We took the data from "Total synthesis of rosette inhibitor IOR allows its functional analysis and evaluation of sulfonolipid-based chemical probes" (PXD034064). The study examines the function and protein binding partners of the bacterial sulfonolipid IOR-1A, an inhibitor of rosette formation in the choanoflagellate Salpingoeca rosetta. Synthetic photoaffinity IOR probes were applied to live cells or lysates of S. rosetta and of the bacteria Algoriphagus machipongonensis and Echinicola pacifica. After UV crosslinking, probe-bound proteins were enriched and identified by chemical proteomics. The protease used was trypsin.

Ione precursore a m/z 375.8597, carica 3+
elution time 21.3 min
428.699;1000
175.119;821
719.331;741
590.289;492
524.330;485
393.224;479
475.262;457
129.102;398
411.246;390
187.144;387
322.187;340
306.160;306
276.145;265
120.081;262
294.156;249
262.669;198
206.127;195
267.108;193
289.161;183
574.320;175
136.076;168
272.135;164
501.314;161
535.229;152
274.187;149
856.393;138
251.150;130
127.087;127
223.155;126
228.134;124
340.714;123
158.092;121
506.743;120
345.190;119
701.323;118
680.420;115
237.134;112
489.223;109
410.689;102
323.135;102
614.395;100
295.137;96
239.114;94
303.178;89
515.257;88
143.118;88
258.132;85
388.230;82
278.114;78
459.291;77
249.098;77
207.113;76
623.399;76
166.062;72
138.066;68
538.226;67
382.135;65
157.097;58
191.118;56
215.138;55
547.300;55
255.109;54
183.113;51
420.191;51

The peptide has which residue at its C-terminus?
It is arginine (R).

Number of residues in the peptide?
Residues: 10.

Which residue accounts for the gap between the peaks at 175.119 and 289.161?
Measured gap 114.042 versus residue mass 114.043: a match to asparagine (N).

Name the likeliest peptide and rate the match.
LGVHEDSVNR, probability 99%

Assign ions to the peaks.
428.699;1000 [y7++]
175.119;821 [y1]
719.331;741 [y6]
590.289;492 [y5]
524.330;485 [unassigned]
393.224;479 [unassigned]
475.262;457 [y4]
129.102;398 [unassigned]
411.246;390 [unassigned]
187.144;387 [unassigned]
322.187;340 [unassigned]
306.160;306 [unassigned]
276.145;265 [unassigned]
120.081;262 [unassigned]
294.156;249 [internal-GVH]
262.669;198 [unassigned]
206.127;195 [unassigned]
267.108;193 [unassigned]
289.161;183 [y2]
574.320;175 [unassigned]
136.076;168 [unassigned]
272.135;164 [y2-NH3]
501.314;161 [unassigned]
535.229;152 [unassigned]
274.187;149 [unassigned]
856.393;138 [y7]
251.150;130 [unassigned]
127.087;127 [unassigned]
223.155;126 [unassigned]
228.134;124 [unassigned]
340.714;123 [unassigned]
158.092;121 [y1-NH3]
506.743;120 [y9++]
345.190;119 [unassigned]
701.323;118 [y6-H2O]
680.420;115 [unassigned]
237.134;112 [unassigned]
489.223;109 [unassigned]
410.689;102 [unassigned]
323.135;102 [unassigned]
614.395;100 [unassigned]
295.137;96 [unassigned]
239.114;94 [unassigned]
303.178;89 [unassigned]
515.257;88 [unassigned]
143.118;88 [a2]
258.132;85 [unassigned]
388.230;82 [y3]
278.114;78 [unassigned]
459.291;77 [unassigned]
249.098;77 [unassigned]
207.113;76 [unassigned]
623.399;76 [unassigned]
166.062;72 [unassigned]
138.066;68 [unassigned]
538.226;67 [unassigned]
382.135;65 [internal-HED]
157.097;58 [unassigned]
191.118;56 [unassigned]
215.138;55 [unassigned]
547.300;55 [unassigned]
255.109;54 [unassigned]
183.113;51 [unassigned]
420.191;51 [unassigned]